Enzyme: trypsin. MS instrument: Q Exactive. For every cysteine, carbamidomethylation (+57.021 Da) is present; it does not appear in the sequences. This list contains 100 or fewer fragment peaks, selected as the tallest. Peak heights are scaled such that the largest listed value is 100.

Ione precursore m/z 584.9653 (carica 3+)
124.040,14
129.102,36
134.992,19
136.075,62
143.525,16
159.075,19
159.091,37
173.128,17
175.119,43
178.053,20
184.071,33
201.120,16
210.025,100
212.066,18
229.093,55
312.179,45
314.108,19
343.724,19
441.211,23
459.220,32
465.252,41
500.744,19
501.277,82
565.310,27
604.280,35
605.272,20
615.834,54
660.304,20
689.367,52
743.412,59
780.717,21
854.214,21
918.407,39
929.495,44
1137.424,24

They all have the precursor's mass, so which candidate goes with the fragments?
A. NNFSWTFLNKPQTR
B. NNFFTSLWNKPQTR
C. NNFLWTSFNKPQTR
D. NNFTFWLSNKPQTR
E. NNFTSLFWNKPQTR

Answer: B (NNFFTSLWNKPQTR).

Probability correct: 99%
Explained peaks:
159.091: immonium W
175.119: y1
212.066: b2-NH3
229.093: b2
465.252: y7 2+
501.277: y4
565.310: y9 2+
615.834: y10 2+
689.367: y11 2+
743.412: y6
929.495: y7